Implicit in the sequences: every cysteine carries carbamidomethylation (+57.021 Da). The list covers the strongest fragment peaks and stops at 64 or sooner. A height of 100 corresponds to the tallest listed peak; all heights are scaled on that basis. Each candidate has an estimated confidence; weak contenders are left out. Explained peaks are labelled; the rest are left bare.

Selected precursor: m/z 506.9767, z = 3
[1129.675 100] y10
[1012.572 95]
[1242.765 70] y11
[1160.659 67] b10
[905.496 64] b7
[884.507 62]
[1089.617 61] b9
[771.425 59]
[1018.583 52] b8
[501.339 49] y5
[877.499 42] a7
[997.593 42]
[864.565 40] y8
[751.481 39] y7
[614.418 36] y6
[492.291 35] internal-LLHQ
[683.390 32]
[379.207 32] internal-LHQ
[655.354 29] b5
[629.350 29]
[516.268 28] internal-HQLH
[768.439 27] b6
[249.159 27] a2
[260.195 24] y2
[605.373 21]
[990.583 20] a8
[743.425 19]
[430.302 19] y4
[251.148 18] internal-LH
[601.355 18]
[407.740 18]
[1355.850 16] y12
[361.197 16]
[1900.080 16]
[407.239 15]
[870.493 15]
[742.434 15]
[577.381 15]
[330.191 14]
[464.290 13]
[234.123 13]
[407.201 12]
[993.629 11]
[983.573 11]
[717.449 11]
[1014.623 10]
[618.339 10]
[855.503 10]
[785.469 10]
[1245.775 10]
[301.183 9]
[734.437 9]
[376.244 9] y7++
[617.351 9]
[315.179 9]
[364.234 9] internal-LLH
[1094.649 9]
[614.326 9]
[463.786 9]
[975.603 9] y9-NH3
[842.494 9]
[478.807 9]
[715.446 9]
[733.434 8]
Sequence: YLLHQLHLAAVLK (prob. 99%)
Elemental formula: C73H119N19O16 | Calculated mass: 1517.9082 Da | Mass error: +0.0 ppm | Intensity explained: 56% | Cleavages seen: 10 of 12 | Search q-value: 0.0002 | Protein: tRNA-specific adenosine deaminase 1 (Adat1, Q9JHI2) | Taxon: Mus musculus | Measured neutral mass: 1517.908 Da | Residues whose order the peaks leave open: H4-Q5, L12-K13

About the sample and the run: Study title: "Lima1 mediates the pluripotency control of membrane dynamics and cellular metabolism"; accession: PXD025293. This sample is of Mus musculus origin. Conditions of this sample: treatment: proximity-dependent biotinylation of Lima1 interactors; extract: anti-biotin antibody enrichment of biotinylated peptides. Proteolysis was carried out with trypsin. The mass spectrometer used for acquisition was timsTOF Pro. These are deconvoluted peaks, so an ion of higher charge, the precursor included, can appear at its 1+ m/z.